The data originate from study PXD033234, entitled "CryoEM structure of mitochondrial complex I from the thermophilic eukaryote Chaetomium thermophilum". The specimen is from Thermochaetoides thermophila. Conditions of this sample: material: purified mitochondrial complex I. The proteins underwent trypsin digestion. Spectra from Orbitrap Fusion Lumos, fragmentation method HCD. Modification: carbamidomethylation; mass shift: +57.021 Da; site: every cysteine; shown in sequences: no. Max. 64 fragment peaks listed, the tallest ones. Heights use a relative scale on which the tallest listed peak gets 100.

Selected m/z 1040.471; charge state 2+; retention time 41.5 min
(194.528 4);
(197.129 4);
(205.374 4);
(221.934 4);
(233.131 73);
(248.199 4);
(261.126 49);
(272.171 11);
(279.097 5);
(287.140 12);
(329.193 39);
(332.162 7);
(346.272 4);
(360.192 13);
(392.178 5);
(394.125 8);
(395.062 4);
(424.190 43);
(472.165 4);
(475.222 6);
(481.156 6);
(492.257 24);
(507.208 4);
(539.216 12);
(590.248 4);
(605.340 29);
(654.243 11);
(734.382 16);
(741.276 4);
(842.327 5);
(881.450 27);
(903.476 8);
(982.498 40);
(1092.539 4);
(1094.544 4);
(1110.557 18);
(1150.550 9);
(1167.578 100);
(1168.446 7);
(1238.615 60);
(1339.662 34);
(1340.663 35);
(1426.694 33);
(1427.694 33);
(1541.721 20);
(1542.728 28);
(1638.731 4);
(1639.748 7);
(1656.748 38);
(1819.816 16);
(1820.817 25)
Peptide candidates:
* M[Oxidation]LYDDSTAGQTFELYGPR (high)
Modified residues: oxidation on M1
Monoisotopic mass: 2078.9255 Da
Explained intensity: 93%
Backbone bonds with an ion: 15 of 17
Protein: NADH dehydrogenase (Ubiquinone)-like protein (CTHT_0048740, G0SB35)
Species: Chaetomium thermophilum
Observed mass: 2078.927 Da
Order taken from the database: M1-L2, P17-R18
Fragment assignments:
  1167.578 y10
  233.131 a2
  1238.615 y11
  261.126 b2
  424.190 b3
  982.498 y8
  329.193 y3
  1656.748 y15
  1340.663 y12+i
  1339.662 y12
  1427.694 y13+i
  1426.694 y13
  605.340 y5
  1542.728 y14+i
  881.450 y7
  1820.817 y16+i
  492.257 y4
  1541.721 y14
  1110.557 y9
  1819.816 y16
  734.382 y6
  360.192 b3-CH4SO
  539.216 b4
  654.243 b5
  272.171 y2
  1150.550 y10-NH3
  394.125 int. YDD
  1639.748 y15-H2O+i
  475.222 b4-CH4SO
  481.156 int. YDDS
  842.327 b7
  279.097 int. YD
  392.178 int. LYD
  197.129 b2-CH4SO
  590.248 b5-CH4SO
  1092.539 y9-H2O
  1638.731 y15-H2O
  741.276 b6
  507.208 int. LYDD